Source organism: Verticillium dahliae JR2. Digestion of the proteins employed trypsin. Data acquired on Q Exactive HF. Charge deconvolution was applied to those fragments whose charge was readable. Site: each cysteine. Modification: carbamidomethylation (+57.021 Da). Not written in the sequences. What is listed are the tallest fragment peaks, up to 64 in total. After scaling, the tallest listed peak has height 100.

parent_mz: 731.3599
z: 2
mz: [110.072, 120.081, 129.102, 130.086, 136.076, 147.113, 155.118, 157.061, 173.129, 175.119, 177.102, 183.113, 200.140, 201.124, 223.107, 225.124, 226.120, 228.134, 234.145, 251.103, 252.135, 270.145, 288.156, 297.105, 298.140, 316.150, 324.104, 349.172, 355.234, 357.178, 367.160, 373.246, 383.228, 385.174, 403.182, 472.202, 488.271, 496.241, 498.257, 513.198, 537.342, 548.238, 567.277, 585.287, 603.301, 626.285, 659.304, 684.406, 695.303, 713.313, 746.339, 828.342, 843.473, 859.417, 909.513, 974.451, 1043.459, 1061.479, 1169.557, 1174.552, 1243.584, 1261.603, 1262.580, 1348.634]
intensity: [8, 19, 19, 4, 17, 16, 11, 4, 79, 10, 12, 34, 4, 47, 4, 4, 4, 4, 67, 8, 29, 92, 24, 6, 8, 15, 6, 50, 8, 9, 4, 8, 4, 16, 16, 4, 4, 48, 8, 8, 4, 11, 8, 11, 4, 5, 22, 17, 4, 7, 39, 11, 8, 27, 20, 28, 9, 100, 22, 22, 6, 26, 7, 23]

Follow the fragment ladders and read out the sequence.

In neutral form, the 2+ precursor at m/z 731.3599 has a mass of 1460.705 Da.

y ladder, starting at 19.018 for water plus a proton, read from the C-terminus:
y1 147.113: +128.095 = K
y2 234.145: +87.032 = S
y3 349.172: +115.027 = a mass that would fit D
y4 496.241: +147.069 = F
y5 659.304: +163.063 = Y
y6 746.339: +87.035 = S
y7 859.417: +113.078 = L/I
y8 974.451: +115.034 = D
y9 1061.479: +87.028 = S
y10 1174.552: +113.073 = L/I
y11 1261.603: +87.051 = S
y12 1348.634: +87.031 = S
Between the last y ion and the whole peptide (MH+): 113.08 = L/I

b ladder from the N-terminus, baseline proton = 1.007:
b2 201.124: +200.117 = a gap, perhaps L/I + S, or T + V
b3 288.156: +87.032 = S
b5 488.271: +200.115 = a gap, perhaps L/I + S, or T + V
b6 603.301: +115.030 = D

These steps get as far as LSSLSDLSYF<gap 115.027>SK, leaving the gaps open. L is written for L/I.

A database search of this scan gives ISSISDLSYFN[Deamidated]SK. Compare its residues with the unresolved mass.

- N[Deamidated]: calculated 115.027, observed 115.027
Whole peptide: calculated 1460.703 Da, measured 1460.705.

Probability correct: 0.99
Assignments:
147.113 → y1
234.145 → y2
349.172 → y3
496.241 → y4
659.304 → y5
746.339 → y6
859.417 → y7
974.451 → y8
1061.479 → y9
1174.552 → y10
1261.603 → y11
1348.634 → y12
201.124 → b2
288.156 → b3
488.271 → b5
603.301 → b6
129.102 → y1-H2O
130.086 → y1-NH3
1043.459 → y9-H2O
1243.584 → y11-H2O
183.113 → b2-H2O
270.145 → b3-H2O
383.228 → b4-H2O
585.287 → b6-H2O
173.129 → a2
223.107 → internal SY-CO
251.103 → internal SY
298.140 → internal ISD-H2O
316.150 → internal ISD
403.182 → internal SISD
513.198 → internal SYFN[Deamidated]
120.081 → Imm-F
136.076 → Imm-Y